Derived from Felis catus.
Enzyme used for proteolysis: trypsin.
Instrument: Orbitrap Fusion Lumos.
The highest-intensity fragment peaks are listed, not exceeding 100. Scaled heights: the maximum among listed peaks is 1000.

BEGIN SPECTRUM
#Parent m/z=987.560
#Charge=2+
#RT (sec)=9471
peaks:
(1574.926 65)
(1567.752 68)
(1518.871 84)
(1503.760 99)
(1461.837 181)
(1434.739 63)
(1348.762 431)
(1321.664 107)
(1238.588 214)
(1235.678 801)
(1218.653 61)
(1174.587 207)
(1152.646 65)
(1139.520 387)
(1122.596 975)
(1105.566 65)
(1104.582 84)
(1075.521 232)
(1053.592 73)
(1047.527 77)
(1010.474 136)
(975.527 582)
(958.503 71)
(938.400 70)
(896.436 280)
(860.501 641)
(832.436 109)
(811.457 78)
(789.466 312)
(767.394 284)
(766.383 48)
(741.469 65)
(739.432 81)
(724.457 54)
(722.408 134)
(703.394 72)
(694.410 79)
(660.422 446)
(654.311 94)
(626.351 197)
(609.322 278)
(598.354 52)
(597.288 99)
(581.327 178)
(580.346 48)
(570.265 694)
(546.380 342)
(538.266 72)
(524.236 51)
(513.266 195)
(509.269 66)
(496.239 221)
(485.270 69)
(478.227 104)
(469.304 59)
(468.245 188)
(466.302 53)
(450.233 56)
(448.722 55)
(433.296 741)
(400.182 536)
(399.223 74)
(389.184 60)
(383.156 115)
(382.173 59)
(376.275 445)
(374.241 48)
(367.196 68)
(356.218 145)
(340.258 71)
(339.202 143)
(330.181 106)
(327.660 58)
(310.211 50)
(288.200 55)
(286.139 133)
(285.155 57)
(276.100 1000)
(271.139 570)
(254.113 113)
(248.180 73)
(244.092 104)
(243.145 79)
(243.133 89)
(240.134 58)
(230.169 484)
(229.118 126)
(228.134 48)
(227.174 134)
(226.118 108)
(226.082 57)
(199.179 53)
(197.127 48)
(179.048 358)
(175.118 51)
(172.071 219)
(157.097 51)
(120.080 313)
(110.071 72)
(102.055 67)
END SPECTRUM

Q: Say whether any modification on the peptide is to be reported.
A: Modified: yes (a TMT 6/10/11-plex tag on K16).

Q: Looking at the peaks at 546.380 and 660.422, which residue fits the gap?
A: The spacing comes out at 114.042. That corresponds to asparagine (N), residue mass 114.043.

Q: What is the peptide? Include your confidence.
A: NGVEILLLFDAENLGK(tmt)
P(correct): 99%

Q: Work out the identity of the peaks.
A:
102.055  Imm-E
120.080  Imm-F
157.097  int(GV)
172.071  b2
199.179  int(IL-CO)
226.082  int(EN-H2O)
227.174  int(IL)
228.134  int(NL)
229.118  int(VE)
230.169  intact tag
243.133  int(EI)
243.145  a3
244.092  int(EN)
254.113  b3-NH3
271.139  b3
285.155  int(NLG)
286.139  int(GVE)
340.258  int(ILL)
356.218  int(EIL)
374.241  int(LLF)
376.275  y1
382.173  b4-H2O
383.156  b4-NH3
399.223  int(GVEI)
400.182  b4
433.296  y2
469.304  int(EILL)
485.270  a5
496.239  b5-NH3
513.266  b5
546.380  y3
598.354  a6
609.322  b6-NH3
626.351  b6
660.422  y4
722.408  b7-NH3
739.432  b7
789.466  y5
860.501  y6
958.503  y7-NH3
975.527  y7
1104.582  y8-H2O
1105.566  y8-NH3
1122.596  y8
1218.653  y9-NH3
1235.678  y9
1348.762  y10
1461.837  y11
1574.926  y12

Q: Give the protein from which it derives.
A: Long-chain-fatty-acid--CoA ligase (ACSL5, A0ABI7W132), residues 279 to 294.